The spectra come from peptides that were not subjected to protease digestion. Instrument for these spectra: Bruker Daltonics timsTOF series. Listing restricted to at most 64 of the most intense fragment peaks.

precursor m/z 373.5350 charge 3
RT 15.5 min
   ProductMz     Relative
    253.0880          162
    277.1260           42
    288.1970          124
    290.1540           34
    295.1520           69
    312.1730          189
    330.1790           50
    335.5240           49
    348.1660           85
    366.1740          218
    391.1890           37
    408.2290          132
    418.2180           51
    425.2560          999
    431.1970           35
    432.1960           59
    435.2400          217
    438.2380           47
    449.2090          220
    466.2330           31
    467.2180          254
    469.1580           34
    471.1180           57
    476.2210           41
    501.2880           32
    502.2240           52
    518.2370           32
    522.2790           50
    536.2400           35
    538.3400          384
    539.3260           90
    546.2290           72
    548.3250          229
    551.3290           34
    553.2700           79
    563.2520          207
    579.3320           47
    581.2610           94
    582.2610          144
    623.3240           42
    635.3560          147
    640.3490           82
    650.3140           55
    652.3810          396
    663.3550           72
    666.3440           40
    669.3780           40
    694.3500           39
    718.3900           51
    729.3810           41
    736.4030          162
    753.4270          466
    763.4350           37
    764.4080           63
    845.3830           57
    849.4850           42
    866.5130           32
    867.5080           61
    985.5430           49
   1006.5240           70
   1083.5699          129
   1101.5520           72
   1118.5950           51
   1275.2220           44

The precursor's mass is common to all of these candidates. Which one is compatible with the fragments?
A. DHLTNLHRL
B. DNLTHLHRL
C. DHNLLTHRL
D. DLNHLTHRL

A

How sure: 0.99
Peak assignments:
ion	m/z
b2	253.0880
y2	288.1970
b3-18	348.1660
b3	366.1740
y3-17	408.2290
y3	425.2560
b4-18	449.2090
HLTN internal	466.2330
b4	467.2180
y4	538.3400
a5	553.2700
b5-18	563.2520
b5	581.2610
y5-17	635.3560
y5	652.3810
a6	666.3440
b6	694.3500
y6-17	736.4030
y6	753.4270
y7-17	849.4850
y7	866.5130
y8-18	985.5430
parent	1118.5950